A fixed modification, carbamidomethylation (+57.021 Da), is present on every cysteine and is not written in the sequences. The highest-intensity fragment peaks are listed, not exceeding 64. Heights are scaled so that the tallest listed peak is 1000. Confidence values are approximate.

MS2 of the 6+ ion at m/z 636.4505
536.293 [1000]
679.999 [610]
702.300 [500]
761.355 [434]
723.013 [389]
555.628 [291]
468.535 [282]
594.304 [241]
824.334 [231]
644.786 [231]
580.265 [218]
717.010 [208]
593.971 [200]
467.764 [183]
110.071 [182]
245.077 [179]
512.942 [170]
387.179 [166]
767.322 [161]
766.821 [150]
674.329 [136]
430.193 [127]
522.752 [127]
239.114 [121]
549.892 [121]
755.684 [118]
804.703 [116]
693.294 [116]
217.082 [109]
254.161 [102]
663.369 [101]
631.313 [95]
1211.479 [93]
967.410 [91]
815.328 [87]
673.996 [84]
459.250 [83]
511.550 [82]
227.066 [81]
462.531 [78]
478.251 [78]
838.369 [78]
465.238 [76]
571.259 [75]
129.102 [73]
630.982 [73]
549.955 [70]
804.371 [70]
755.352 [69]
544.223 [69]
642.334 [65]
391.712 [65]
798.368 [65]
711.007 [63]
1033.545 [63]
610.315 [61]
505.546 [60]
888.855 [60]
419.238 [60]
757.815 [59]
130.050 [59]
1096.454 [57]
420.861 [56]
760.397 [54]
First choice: RPSHGKHEDDEDEDEEEDQPRPDHPPQRPSRP
Probability: 99%
Not ruled out: -
Formula: C155H233N53O61
Calculated monoisotopic mass: 3812.6759 Da
Cleavages seen: 18 of 31
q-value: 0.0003
Observed mass: 3812.659 Da
Specificity: one end was not made by the enzyme
Assigned peaks:
110.07,Imm-H
217.08,ED-28 internal
227.07,ED-18 internal
245.08,ED internal
254.16,b2
387.18,b10^3+
391.71,b7-18^2+
419.24,y7^2+
430.19,b11^3+
459.25,y8-17^2+
465.24,b8^2+
467.76,y8^2+
468.54,b12^3+
478.25,b4
511.55,b13^3+
512.94,y13^3+
522.75,b9^2+
536.29,y9^2+
549.89,b14^3+
555.63,y14^3+
571.26,b10-18^2+
580.27,b10^2+
593.97,y15^3+
594.30,y15^3+ isotope
642.33,y11^2+
644.79,b11^2+
663.37,b6
680.00,y17^3+
693.29,b12-18^2+
702.30,b12^2+
723.01,y18^3+
757.82,b13-18^2+
760.40,y13-17^2+
761.36,y19^3+
766.82,b13^2+
767.32,b13^2+ isotope
804.37,y20^3+
804.70,y20^3+ isotope
815.33,b14-18^2+
824.33,b14^2+
888.86,b15^2+

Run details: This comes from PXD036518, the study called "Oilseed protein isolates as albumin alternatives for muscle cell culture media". Recorded for this sample: organism: Glycine max; material: soybean protein isolate; extract: alkaline extraction, acid precipitation, soluble at pH 7.2, ultrafiltration 3 kDa. Cleaved with trypsin. Fragmentation was carried out by HCD, with Orbitrap Exploris 480 as the instrument.